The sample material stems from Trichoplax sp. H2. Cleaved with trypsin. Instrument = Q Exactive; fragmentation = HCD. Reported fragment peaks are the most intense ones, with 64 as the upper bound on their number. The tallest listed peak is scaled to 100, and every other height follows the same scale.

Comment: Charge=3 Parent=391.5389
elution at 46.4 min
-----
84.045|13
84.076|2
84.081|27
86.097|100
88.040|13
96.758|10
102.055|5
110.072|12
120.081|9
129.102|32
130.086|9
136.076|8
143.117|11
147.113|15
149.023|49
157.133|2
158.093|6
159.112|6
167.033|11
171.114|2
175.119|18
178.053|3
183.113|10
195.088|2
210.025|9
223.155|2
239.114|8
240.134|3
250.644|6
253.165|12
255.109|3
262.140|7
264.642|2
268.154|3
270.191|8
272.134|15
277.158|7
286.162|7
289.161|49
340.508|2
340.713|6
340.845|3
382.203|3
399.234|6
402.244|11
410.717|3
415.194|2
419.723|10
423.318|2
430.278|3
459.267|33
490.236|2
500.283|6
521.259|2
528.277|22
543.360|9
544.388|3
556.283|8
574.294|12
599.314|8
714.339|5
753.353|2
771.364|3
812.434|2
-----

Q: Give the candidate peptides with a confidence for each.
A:
#1 IREEAN(deam)GLNR (prob. 99%)

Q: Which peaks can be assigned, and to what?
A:
ion	m/z
y(1)	175.119
y(2)	289.161
y(3)	402.244
y(4)	459.267
y(5)	574.294
b(2)	270.191
b(3)	399.234
b(4)	528.277
b(4)(2+)	264.642
b(5)	599.314
b(6)	714.339
b(7)	771.364
y(1)-NH3	158.093
y(2)-NH3	272.134
y(9)-H2O(2+)	521.259
b(2)-NH3	253.165
b(3)-NH3	382.203
b(7)-H2O	753.353
a(4)	500.283
int. GL-CO	143.117
int. GL	171.114
int. REE	415.194
immonium E-H2O	84.045
immonium L/I	86.097
immonium E	102.055

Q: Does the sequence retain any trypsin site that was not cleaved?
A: Count: 1. Location: after R2.

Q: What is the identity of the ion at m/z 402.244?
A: The ion y(3) accounts for m/z 402.244: the last 3 residues (LNR), charge 1+.

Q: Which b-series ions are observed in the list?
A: b2, b3, b4, b5, b6 and b7.

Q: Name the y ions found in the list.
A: y1, y2, y3, y4 and y5.